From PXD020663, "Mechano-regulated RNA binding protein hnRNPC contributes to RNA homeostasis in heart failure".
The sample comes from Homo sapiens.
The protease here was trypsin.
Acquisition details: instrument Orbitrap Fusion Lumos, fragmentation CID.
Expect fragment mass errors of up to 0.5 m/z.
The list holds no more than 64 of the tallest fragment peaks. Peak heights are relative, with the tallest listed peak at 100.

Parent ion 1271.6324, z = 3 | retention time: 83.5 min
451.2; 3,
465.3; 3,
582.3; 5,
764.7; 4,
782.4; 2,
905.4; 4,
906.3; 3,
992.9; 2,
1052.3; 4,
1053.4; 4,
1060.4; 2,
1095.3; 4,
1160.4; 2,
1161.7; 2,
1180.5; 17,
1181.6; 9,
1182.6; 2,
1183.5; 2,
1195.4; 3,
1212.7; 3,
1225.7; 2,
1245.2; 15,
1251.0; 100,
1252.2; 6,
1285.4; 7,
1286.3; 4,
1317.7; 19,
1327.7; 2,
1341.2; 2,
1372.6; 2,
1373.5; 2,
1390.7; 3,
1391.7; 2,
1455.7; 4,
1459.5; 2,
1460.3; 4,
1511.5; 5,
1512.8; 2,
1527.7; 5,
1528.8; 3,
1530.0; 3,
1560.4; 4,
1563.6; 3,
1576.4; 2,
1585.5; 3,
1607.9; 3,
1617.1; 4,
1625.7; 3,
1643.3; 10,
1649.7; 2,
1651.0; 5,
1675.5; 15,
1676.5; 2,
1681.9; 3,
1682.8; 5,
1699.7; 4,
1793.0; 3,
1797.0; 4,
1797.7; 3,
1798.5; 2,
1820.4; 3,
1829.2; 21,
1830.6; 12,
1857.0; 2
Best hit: (tmtpro)-C(cam)PETLFQPSFIGM(ox)ESAGIHETTYNSIMK(tmtpro)
Probability: 99%
Modified residues: a TMTpro tag on the N-terminus, carbamidomethylation on C1, oxidation on M13 and a TMTpro tag on K28 | Error: -0.1 ppm | Share of listed intensity explained: 16% | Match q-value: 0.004 | Order not shown by the fragments: P2-L5, P8-M13, E14-I18, E20-N24, S25-I26
Peaks accounted for:
- y1, 451.2
- b1, 465.3
- y2, 582.3
- y4, 782.4
- b5, 905.4
- y15^2+, 992.9
- b6, 1052.3
- b7, 1180.5
- b7 13C, 1181.6
- y9, 1390.7
- y9 13C, 1391.7
- y10, 1527.7
- y10 13C, 1528.8